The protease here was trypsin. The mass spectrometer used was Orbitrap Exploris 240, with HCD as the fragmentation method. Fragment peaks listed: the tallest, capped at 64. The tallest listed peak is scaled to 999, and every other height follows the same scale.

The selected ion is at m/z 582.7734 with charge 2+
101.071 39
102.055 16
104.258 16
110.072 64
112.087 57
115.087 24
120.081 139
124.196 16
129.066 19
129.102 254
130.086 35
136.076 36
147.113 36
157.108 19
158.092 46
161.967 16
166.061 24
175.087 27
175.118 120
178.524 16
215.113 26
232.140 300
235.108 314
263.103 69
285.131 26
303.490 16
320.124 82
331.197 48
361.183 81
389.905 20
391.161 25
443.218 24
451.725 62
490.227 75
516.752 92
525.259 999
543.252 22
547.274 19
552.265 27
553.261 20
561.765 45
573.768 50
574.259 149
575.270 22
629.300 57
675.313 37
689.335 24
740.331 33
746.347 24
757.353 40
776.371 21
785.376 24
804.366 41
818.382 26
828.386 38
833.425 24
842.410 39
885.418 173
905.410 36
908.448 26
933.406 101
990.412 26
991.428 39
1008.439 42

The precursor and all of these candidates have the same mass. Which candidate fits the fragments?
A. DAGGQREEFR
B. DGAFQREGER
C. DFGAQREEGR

Result: C, DFGAQREEGR. b and y ions with a match: 3 for A, 8 for B and 11 for C.

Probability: 99%
Assignments: immonium Q at 101.071, immonium E at 102.055, immonium R-NH3 at 112.087, immonium F at 120.081, int GA at 129.066, y1-H2O at 157.108, y1-NH3 at 158.092, y1 at 175.118, y2-NH3 at 215.113, y2 at 232.140, a2 at 235.108, b2 at 263.103, b3 at 320.124, y3 at 361.183, b4 at 391.161, y8++ at 451.725, y4 at 490.227, y9++ at 525.259, int QREE at 543.252, precursor-H2O++ at 573.768, precursor-NH3++ at 574.259, y5-NH3 at 629.300, y6-NH3 at 757.353, a7 at 776.371, b7 at 804.366, y8-NH3 at 885.418, a8 at 905.410, b8 at 933.406